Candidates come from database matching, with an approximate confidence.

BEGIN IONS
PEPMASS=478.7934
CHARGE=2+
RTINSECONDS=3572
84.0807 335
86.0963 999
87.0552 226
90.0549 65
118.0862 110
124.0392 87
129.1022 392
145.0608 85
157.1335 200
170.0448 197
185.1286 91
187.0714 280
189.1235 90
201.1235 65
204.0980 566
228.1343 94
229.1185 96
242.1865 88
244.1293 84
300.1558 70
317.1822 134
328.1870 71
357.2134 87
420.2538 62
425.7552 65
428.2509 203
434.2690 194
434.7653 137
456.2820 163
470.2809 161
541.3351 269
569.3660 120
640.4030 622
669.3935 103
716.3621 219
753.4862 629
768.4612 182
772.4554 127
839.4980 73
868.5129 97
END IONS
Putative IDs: {"ALKDIVINA": "99%"}
Mods: none
Error: +2.1 ppm
Bonds covered: 6 of 8
Taxon: Homo sapiens
Precursor neutral mass: 955.572 Da
Order taken from the database: A1-L2, K3-D4
Interpreted peaks: K-NH3 immonium (84.08), L/I immonium (86.10), N immonium (87.06), y1 (90.05), a2 (157.13), b2 (185.13), y2-NH3 (187.07), DI-CO internal (201.12), y2 (204.10), IN internal (228.13), DI internal (229.12), LK internal (242.19), KD internal (244.13), y3-NH3 (300.16), y3 (317.18), DIV internal (328.19), LKD internal (357.21), b8-NH3 2+ (425.76), b4 (428.25), b8 2+ (434.27), y8-NH3 2+ (434.77), KDIV internal (456.28), precursor-NH3 2+ (470.28), b5 (541.34), b6 (640.40), b7 (753.49), y7 (772.46), y8-NH3 (868.51)

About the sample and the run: The sample was prepared from Homo sapiens. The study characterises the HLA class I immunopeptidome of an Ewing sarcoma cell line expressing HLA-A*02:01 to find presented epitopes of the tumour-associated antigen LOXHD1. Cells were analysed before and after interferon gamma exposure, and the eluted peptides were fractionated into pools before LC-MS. Recorded for this sample: run type: fraction series; strain: SK-N-MC expressing HLA-A*02:01; material: cells; health: Ewing sarcoma; treatment: interferon gamma; dose: 100 IU/mL; time: 24 h; extract: HLA class I peptides (bb7.2 immunoprecipitation); fraction: 8. Digestion enzyme: none used. Peptides were fragmented with HCD and the spectra were recorded on Orbitrap Fusion.